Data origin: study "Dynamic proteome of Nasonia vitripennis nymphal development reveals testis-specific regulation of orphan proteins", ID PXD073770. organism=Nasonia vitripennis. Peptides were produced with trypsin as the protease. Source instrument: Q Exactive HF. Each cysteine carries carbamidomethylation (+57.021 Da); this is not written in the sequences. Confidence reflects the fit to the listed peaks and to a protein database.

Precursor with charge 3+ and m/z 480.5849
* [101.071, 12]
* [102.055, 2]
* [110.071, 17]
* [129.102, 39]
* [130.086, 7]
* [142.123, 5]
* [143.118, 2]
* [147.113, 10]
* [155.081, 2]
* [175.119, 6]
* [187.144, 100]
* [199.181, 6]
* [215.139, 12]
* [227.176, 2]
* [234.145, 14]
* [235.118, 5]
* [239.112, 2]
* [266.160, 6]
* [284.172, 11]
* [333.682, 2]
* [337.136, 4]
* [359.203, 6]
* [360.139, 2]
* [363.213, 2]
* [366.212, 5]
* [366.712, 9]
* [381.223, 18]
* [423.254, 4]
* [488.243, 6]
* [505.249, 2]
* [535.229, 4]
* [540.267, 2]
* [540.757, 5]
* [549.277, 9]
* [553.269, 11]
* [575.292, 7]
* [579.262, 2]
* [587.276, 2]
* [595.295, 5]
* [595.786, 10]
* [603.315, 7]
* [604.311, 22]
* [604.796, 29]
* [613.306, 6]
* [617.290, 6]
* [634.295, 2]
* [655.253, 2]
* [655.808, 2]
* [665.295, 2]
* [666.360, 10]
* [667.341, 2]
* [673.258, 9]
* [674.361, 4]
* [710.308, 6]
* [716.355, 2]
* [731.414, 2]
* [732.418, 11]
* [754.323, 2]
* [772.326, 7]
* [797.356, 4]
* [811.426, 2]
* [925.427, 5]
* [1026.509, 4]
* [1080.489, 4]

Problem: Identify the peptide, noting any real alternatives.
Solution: TIQATNHVYQHK, secure

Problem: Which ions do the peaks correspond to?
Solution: 147.113 [y1] | 284.172 [y2] | 575.292 [y4] | 674.361 [y5] | 811.426 [y6] | 1026.509 [y8] | 549.277 [y9++] | 613.306 [y10++] | 215.139 [b2] | 129.102 [y1-H2O] | 130.086 [y1-NH3] | 266.160 [y2-H2O] | 505.249 [y8-NH3++] | 540.267 [y9-H2O++] | 604.796 [y10-NH3++] | 187.144 [a2] | 101.071 [immonium Q] | 110.071 [immonium H]

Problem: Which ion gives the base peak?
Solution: m/z 187.144 is identified as a2, representing the first 2 residues (TI), charge 1+, minus CO.

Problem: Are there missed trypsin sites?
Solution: No.

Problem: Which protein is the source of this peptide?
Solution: Bleomycin hydrolase (100117484, A0A7M7H9Q7), residues 48 to 59.

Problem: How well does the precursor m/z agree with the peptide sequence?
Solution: Since the calculated m/z is 480.5845, the error works out to +0.8 ppm.